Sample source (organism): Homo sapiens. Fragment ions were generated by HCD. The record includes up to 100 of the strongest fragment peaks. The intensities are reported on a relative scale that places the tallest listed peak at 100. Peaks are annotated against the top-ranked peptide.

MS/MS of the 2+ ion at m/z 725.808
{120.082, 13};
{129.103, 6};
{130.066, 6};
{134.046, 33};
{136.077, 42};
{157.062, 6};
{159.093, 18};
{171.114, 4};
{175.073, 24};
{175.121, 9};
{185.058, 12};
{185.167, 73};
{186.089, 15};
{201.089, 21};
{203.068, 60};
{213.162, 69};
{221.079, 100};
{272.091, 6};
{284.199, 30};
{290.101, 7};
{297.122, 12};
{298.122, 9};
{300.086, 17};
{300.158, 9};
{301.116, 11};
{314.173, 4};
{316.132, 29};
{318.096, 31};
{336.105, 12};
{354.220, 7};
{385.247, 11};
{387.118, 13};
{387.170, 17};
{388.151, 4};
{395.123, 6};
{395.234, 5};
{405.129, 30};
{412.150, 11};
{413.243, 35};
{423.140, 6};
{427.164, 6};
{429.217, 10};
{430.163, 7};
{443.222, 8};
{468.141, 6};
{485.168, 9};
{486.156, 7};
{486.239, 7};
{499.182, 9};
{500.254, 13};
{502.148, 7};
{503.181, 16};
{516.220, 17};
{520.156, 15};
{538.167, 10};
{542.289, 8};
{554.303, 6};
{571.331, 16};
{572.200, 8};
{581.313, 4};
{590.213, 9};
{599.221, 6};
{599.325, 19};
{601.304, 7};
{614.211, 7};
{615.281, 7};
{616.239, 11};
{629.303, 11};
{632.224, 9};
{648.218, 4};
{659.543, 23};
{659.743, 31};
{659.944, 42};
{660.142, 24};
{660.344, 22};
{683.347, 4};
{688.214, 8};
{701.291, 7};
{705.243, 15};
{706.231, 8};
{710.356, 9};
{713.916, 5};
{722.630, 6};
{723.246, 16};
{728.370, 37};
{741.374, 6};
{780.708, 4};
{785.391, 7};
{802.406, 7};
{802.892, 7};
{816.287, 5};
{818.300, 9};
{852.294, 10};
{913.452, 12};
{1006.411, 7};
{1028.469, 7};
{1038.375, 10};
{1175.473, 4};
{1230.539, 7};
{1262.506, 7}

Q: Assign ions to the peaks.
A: 134.046 = y1, 159.093 = imm W, 171.114 = internal VA, 185.167 = a2, 186.089 = internal GQ, 201.089 = internal AE, 203.068 = y2-H2O, 213.162 = b2, 221.079 = y2, 272.091 = internal SDS-H2O, 284.199 = b3, 290.101 = internal SDS, 298.122 = internal EW-H2O, 300.158 = internal VAE, 301.116 = internal GQD, 316.132 = internal EW, 318.096 = y3-H2O, 336.105 = y3, 385.247 = a4, 387.170 = internal AEW, 388.151 = internal GQDS, 395.234 = b4-H2O, 405.129 = y4-H2O, 413.243 = b4, 423.140 = y4, 430.163 = internal EGQD, 486.239 = internal VAEW, 520.156 = y5-H2O, 538.167 = y5, 571.331 = a5, 581.313 = b5-H2O, 599.325 = b5, 648.218 = y6-H2O, 705.243 = y7-H2O, 710.356 = b6-H2O, 723.246 = y7, 728.370 = b6, 785.391 = b7, 852.294 = y8, 913.452 = b8, 1028.469 = b9, 1038.375 = y9, 1230.539 = b11

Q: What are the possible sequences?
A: LVAEWEGQDSDSD
Est. probability: 0.99

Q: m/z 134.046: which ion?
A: m/z 134.046, ion y1, the last residue (D), charge 1+.